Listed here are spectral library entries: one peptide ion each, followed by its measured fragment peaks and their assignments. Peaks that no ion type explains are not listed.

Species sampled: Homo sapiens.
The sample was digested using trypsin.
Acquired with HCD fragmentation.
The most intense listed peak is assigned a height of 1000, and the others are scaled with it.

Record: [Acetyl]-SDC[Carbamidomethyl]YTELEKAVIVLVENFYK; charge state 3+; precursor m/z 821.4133
120.081 = 424 immonium F
129.102 = 973 y1-H2O
133.043 = 170 immonium C(cam)
136.076 = 458 immonium Y
147.113 = 305 y1
185.165 = 656 int. VI-CO
201.123 = 242 int. VE-CO
213.160 = 751 int. VI
215.139 = 236 int. EL-CO
227.066 = 277 b2-H2O
229.118 = 156 int. VE
231.097 = 174 int. TE
243.134 = 132 int. EL
244.093 = 160 int. EN
245.077 = 150 b2
276.065 = 191 int. DC[Carbamidomethyl]
310.176 = 437 y2
342.202 = 104 int. LVE
343.160 = 172 int. VEN
405.106 = 242 b3
456.243 = 99 int. LVEN
457.244 = 220 y3
490.228 = 136 int. VENF
568.169 = 231 b4
571.285 = 471 y4
584.742 = 188 b9++
651.206 = 377 b5-H2O
669.217 = 150 b5
700.328 = 694 y5
780.248 = 528 b6-H2O
799.398 = 837 y6
911.342 = 405 b7
912.479 = 980 y7
1011.555 = 455 y8
1022.369 = 102 b8-H2O
1040.380 = 238 b8
1077.023 = 192 b18++
1124.633 = 460 y9
1221.501 = 299 b10-H2O
1223.696 = 159 y10
1239.517 = 945 b10
1294.728 = 198 y11
1338.584 = 1000 b11
1451.664 = 241 b12
1550.736 = 133 b13
Confidence: 0.99

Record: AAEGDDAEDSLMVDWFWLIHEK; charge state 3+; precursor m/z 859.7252
102.056 = 327 immonium E
104.054 = 186 immonium M
115.087 = 835 a2
120.081 = 234 immonium F
129.103 = 62 y1-H2O
143.082 = 1000 b2
147.113 = 108 y1
159.092 = 792 immonium W
169.061 = 70 int. EG-H2O
173.093 = 145 int. AE-CO
187.072 = 135 int. EG
201.087 = 229 int. AE
244.130 = 53 a3
258.109 = 76 int. AEG
258.145 = 87 y2-H2O
267.109 = 147 int. HE
272.125 = 156 b3
272.176 = 68 int. WL-CO
274.119 = 60 int. DW-CO
276.156 = 166 y2
284.088 = 205 int. EGD-H2O
288.083 = 95 int. GDD
298.140 = 101 int. DSL-H2O
300.171 = 80 int. WL
302.098 = 127 int. EGD
302.114 = 96 int. DW
316.115 = 90 int. DAE
316.151 = 97 int. DSL
334.156 = 56 int. WF
346.144 = 125 int. MVD
359.121 = 72 int. GDDA
373.136 = 54 int. AEGD
413.215 = 850 y3
417.125 = 81 int. EGDD
431.142 = 62 int. DDAE
444.174 = 70 b5
447.191 = 73 int. DSLM
526.299 = 425 y4
541.188 = 73 b6-H2O
579.810 = 57 y8++
639.384 = 401 y5
686.855 = 73 y10++
752.376 = 62 y11++
752.879 = 67 y11++ M+1
825.463 = 607 y6
852.440 = 65 y13++
909.947 = 84 y14++
943.322 = 57 b10-H2O
961.341 = 60 b10
965.461 = 76 y15-H2O++
965.960 = 128 y15-NH3++
972.532 = 432 y7
1009.987 = 59 y16++
1056.413 = 83 b11-H2O
1067.504 = 61 y17++
1074.424 = 74 b11
1153.525 = 73 y19++
1158.612 = 359 y8
1273.639 = 638 y9
1372.706 = 595 y10
1503.750 = 309 y11
1616.831 = 72 y12
Confidence: 0.99

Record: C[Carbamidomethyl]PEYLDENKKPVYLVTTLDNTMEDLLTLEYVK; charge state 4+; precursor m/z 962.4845
102.055 = 50 immonium E
104.053 = 182 immonium M
129.102 = 252 y1-H2O
130.086 = 97 y1-NH3
133.043 = 60 a1
136.075 = 301 immonium Y
147.112 = 535 y1
169.133 = 95 int. PV-CO
187.144 = 71 int. TL-CO
197.128 = 55 int. PV
215.139 = 159 int. TL
216.097 = 55 int. NT
229.118 = 87 int. LD
245.077 = 63 int. DE
246.181 = 187 y2
258.090 = 103 b2
313.116 = 46 int. DNT-H2O
331.124 = 60 int. DNT
344.181 = 62 int. TLE
376.117 = 90 int. MED
387.132 = 296 b3
409.242 = 366 y3
431.215 = 52 int. TTLD
473.277 = 64 int. PVYL
538.286 = 393 y4
639.291 = 92 b10++
645.265 = 60 b5-H2O
651.370 = 418 y5
663.277 = 73 b5
752.416 = 1000 y6
778.295 = 74 b6
865.507 = 660 y7
924.953 = 85 b15++
975.487 = 97 b16++
978.573 = 230 y8
1016.997 = 92 b17-H2O++
1093.621 = 385 y9
1140.052 = 67 b19++
1197.090 = 112 b20++
1197.591 = 235 b20++ M+1
1222.665 = 427 y10
1239.101 = 182 b21-NH3++
1353.685 = 239 y11
Confidence: 0.99